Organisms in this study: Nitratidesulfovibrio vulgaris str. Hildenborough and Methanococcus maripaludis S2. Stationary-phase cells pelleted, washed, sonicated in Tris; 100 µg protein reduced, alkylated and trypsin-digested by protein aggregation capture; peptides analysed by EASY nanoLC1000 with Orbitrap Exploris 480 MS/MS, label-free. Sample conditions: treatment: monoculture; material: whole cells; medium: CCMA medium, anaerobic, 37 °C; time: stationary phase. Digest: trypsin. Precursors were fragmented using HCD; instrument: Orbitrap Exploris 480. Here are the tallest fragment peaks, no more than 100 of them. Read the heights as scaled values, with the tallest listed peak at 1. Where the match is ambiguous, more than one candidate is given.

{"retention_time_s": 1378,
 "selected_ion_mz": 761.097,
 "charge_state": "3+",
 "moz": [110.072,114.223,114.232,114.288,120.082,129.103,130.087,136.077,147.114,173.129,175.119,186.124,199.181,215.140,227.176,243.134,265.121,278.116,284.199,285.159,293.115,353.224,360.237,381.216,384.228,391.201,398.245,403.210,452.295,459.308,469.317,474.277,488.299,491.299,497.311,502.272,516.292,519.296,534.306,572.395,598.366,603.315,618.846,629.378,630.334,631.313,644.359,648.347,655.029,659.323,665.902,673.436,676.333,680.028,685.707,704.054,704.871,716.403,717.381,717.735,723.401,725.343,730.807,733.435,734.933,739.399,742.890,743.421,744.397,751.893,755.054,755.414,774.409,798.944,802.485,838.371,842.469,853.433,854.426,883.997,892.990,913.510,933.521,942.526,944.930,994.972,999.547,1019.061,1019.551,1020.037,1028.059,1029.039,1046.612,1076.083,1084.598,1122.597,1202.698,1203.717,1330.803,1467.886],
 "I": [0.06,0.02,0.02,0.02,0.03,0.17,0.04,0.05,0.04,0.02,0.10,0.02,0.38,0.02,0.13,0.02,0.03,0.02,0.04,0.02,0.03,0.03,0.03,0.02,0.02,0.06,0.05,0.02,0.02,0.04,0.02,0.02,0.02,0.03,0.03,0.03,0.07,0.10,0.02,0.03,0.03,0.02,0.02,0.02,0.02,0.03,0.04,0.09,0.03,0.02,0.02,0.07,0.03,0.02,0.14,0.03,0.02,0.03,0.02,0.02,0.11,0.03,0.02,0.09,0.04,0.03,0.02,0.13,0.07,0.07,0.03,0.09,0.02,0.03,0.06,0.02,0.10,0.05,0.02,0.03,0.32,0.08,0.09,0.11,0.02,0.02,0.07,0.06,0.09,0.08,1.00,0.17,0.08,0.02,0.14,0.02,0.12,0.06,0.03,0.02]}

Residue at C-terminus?
Arginine, i.e. R.

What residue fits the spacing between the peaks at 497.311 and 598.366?
The residue matching the gap of 101.055 is threonine (T), residue mass 101.048.

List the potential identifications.
1. IIGNVTSEHKGVLMETIVGKR 0.99

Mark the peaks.
110.072: imm H | 175.119: y1 | 186.124: int(KG) | 199.181: a2 | 215.140: int(TI) | 227.176: b2 | 284.199: b3 | 285.159: int(IGN) | 360.237: y3 | 381.216: b4-NH3 | 384.228: int(IGNV) | 398.245: b4 | 459.308: y4 | 469.317: a5 | 497.311: b5 | 572.395: y5 | 598.366: b6 | 665.902: y12++ | 673.436: y6 | 685.707: y19+++ | 723.401: y20+++ | 755.414: precursor-NH3+++ | 798.944: y14++ | 802.485: y7 | 842.469: y15++ | 883.997: y16-H2O++ | 892.990: y16++ | 933.521: y8 | 942.526: y17++ | 999.547: y18++ | 1019.061: y19-H2O++ | 1019.551: y19-NH3++ | 1028.059: y19++ | 1046.612: y9 | 1076.083: y20-NH3++ | 1084.598: y20++ | 1202.698: y11 | 1330.803: y12